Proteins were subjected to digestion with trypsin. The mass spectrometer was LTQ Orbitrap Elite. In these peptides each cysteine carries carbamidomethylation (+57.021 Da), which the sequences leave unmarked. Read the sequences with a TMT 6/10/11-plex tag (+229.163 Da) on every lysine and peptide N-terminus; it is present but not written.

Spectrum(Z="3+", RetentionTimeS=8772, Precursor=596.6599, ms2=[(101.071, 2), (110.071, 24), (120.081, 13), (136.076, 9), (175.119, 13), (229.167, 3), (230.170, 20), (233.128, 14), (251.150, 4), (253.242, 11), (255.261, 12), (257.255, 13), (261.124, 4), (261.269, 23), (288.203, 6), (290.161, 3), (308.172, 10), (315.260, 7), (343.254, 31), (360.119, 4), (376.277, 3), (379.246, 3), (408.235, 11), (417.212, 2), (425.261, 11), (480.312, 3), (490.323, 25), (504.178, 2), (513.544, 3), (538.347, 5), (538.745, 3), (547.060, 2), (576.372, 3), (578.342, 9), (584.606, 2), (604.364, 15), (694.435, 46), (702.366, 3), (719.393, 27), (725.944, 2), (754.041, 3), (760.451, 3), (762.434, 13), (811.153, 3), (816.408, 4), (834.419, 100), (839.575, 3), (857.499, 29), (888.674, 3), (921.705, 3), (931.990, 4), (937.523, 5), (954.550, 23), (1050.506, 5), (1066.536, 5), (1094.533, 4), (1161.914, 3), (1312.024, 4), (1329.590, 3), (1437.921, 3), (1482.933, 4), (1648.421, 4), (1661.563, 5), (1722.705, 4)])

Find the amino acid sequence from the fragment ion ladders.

A precursor at m/z 596.6599 with charge 3+ means a neutral mass of 1786.958 Da.

Take water plus a proton (19.018) as the start and read the y series from the C-terminus:
y1 175.119: +156.101 = R
y2 288.203: +113.084 = L/I
y3 425.261: +137.058 = H
y4 538.347: +113.086 = L/I
y? 694.435: +156.088 = possibly R, or G + V
y? 857.499: +163.064 = Y
y? 954.550: +97.051 = P
Final y -> MH+: 833.42 = residues left unassigned

Here is the b series, read from the N-terminus and starting from a proton (1.007):
b1 343.254: +342.247 = L/I with the terminal +229.16
b2 490.323: +147.069 = F
b3 604.364: +114.041 = N
b4 719.393: +115.029 = D
b5 834.419: +115.026 = D
b7 1094.533: +260.114 = possibly L/I + M(+15.99), or P + Y

These steps get as far as LFNDDPY{156.088}LHLR, leaving the gaps open. Read L as L or I.

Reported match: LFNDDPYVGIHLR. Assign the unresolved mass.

The gap of 156.088 is VG, calculated 156.090.
Peptide mass: 1786.957 Da (calculated).

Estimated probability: 99%
Matched peaks:
834.419,b(5)
694.435,y(6)
343.254,b(1)
857.499,y(7)
719.393,b(4)
490.323,b(2)
110.071,immonium H
954.550,y(8)
230.170,cleaved tag
604.364,b(3)
233.128,internal PY-CO
120.081,immonium F
175.119,y(1)
408.235,y(3)-NH3
425.261,y(3)
308.172,internal GIH
578.342,y(5)-NH3
136.076,immonium Y
315.260,a(1)
288.203,y(2)
937.523,y(8)-NH3
1066.536,a(7)
538.347,y(4)
251.150,internal IH
261.124,internal PY
816.408,b(5)-H2O
1094.533,b(7)
576.372,a(3)
702.366,b(4)-NH3
417.212,internal PYVG